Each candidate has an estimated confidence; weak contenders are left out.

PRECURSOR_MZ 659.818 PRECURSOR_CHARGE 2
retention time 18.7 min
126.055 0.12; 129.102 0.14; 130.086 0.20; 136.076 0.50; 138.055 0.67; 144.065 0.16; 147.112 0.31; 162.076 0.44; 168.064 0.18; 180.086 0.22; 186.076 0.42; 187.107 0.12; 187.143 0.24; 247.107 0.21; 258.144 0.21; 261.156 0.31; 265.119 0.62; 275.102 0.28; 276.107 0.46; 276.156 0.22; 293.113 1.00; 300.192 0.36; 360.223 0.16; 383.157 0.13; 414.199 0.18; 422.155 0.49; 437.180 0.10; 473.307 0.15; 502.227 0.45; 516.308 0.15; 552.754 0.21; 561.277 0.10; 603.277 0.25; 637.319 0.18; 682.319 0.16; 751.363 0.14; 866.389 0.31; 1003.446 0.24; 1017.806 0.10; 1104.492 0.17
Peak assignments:
* 147.112 = y1 +K
* 276.156 = y2 +E
* 637.319 = y5 +PTY
* 751.363 = y6 +N
* 866.389 = y7 +D
* 1003.446 = y8 +H
* 502.227 = y8 2+
* 1104.492 = y9 +T
* 552.754 = y9 2+
* 603.277 = y10 2+ +T
* 682.319 = b6
* 129.102 = y1-H2O
* 130.086 = y1-NH3
* 258.144 = y2-H2O
* 187.143 = a2
* 136.076 = imm. Y
Sequences that fit:
* ITTHDNPTYEK 0.99
Molecular formula: C57H87N15O21; Theoretical neutral mass: 1317.6201 Da; Bond coverage: 8 of 10; Residues whose order the peaks leave open: P7-Y9

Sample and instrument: Protein digestion was performed with trypsin. Acquisition details: instrument Q Exactive HF, fragmentation HCD.